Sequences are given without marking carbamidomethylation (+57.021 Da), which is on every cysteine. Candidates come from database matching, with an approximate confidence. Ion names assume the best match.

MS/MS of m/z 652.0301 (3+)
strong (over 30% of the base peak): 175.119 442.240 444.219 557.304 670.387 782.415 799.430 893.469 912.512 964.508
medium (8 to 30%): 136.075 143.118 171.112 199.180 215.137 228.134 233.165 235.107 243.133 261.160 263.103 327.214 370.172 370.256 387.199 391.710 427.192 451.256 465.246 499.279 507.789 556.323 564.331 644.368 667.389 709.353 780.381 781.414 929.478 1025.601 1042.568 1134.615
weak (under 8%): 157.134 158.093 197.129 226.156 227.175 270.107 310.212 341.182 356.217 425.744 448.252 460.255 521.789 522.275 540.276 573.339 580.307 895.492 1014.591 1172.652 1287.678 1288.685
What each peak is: 175.119 = y1 +R, 387.199 = y3 +PD, 444.219 = y4 +G, 557.304 = y5 +L, 670.387 = y6 +L, 799.430 = y7 +E, 912.512 = y8 +L, 1025.601 = y9 +L, 171.112 = b2 +LG, 327.214 = b3 +R, 442.240 = b4 +D, 667.389 = b6 +PK, 782.415 = b7 +D, 391.710 = b7^2, 929.478 = b8 +F, 465.246 = b8^2, 1042.568 = b9 +L, 521.789 = b9^2, 158.093 = y1-17, 370.172 = y3-17, 427.192 = y4-17, 540.276 = y5-17, 781.414 = y7-18, 895.492 = y8-17, 448.252 = y8-17^2, 143.118 = a2, 199.180 = int. LL-28, 215.137 = int. LE-28, 226.156 = int. PK, 227.175 = int. LL, 233.165 = int. FL-28, 235.107 = int. DF-28, 243.133 = int. LE, 261.160 = int. FL, 263.103 = int. DF, 270.107 = int. GPD, 341.182 = int. DPK, 356.217 = int. LLE
Potential peptides: {"LGRDPKDFLLELLGPDR": 0.99}
Mods: none; Formula: C88H144N24O26; Calculated monoisotopic mass: 1953.0684 Da; Explained intensity: 71%; Backbone bonds with an ion: 13 of 16; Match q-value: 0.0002; Precursor neutral mass: 1953.068 Da; Order not fixed by the main ion series: L1-G2, P5-K6, P15-D16

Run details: The biological material was derived from Hyphomicrobium sp. MC8b. Sample conditions: strain: MC8b; material: cells; medium: mineral minimal medium; time: exponential phase; genome: PRJEB40967. Digest: trypsin. Instrument = Q Exactive HF.